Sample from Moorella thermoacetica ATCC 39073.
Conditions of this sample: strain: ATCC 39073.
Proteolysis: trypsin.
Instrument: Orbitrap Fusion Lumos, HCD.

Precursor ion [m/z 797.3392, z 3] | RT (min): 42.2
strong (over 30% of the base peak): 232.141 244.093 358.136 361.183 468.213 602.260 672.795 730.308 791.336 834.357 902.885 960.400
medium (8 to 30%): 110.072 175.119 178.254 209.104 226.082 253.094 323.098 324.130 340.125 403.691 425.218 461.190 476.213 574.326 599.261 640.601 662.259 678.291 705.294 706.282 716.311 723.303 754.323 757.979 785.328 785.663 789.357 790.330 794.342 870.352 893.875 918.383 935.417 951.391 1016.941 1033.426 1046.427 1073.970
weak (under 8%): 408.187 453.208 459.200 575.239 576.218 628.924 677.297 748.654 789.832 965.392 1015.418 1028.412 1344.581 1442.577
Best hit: ENNIDHAHDFFDESSRDEGR
Estimated confidence: 99%
Molecular formula: C98H140N32O39; Matched intensity: 82%; Observed mass: 2388.996 Da
Peak assignments: [(175.119, "y1"), (232.141, "y2"), (361.183, "y3"), (476.213, "y4"), (403.691, "y7^2"), (935.417, "y8"), (468.213, "y8^2"), (599.261, "y10^2"), (1344.581, "y11"), (672.795, "y11^2"), (730.308, "y12^2"), (834.357, "y14^2"), (902.885, "y15^2"), (960.400, "y16^2"), (1016.941, "y17^2"), (1073.970, "y18^2"), (716.311, "y18^3"), (754.323, "y19^3"), (244.093, "b2"), (358.136, "b3"), (723.303, "b6"), (794.342, "b7"), (1046.427, "b9"), (1015.418, "b17^2"), (918.383, "y8-NH3"), (1033.426, "y9-NH3"), (1442.577, "y12-NH3"), (789.832, "y13-H2O^2"), (790.330, "y13-NH3^2"), (893.875, "y15-H2O^2"), (951.391, "y16-H2O^2"), (226.082, "b2-H2O"), (340.125, "b3-H2O"), (453.208, "b4-H2O"), (705.294, "b6-H2O"), (706.282, "b6-NH3"), (1028.412, "b9-H2O"), (791.336, "parent-H2O^3"), (209.104, "int. HA"), (253.094, "int. DH"), (324.130, "int. DHA"), (461.190, "int. DHAH"), (110.072, "imm. H")]